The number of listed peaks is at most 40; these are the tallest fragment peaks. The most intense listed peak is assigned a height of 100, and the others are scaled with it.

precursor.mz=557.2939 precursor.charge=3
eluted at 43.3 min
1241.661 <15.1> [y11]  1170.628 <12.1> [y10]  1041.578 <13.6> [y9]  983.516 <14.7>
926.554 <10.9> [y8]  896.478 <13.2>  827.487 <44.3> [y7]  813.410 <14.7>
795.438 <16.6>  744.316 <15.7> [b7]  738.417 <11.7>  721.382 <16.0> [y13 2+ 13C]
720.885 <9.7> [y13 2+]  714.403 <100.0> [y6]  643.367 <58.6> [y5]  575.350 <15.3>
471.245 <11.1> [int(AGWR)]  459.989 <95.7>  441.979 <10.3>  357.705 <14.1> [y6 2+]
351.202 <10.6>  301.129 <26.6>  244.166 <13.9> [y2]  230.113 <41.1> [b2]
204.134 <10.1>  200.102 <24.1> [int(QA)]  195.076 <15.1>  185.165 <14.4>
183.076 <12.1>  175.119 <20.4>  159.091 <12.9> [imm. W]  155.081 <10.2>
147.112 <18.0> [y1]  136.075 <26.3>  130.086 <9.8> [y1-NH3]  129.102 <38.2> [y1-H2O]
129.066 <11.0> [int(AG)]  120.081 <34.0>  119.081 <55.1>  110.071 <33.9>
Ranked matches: {"TQAQAEDVIAGWRPK": "very high, 99%"}
Modified residues: none
Molecular formula: C73H116N22O23
Calculated mass: 1668.8584 Da
Mass error: +0.9 ppm
Share of listed intensity explained: 52%
Backbone bonds with an ion: 10 of 14
Neutral mass: 1668.860 Da
Residues whose order the peaks leave open: T1-Q2, A3-Q4, G11-R13

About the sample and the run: The study tests bulk oilseed protein isolates from rapeseed, cottonseed and soybean as cheap replacements for recombinant albumin in serum-free media for bovine muscle stem cells. The isolates were characterized by shotgun proteomics to relate their protein composition to their function in culture. Recorded for this sample: organism: Brassica napus; material: rapeseed protein isolate; extract: alkaline extraction, acid precipitation, soluble at pH 7.2, ultrafiltration 3 kDa. The digesting enzyme was trypsin. Precursors were fragmented using HCD; instrument: Orbitrap Exploris 480.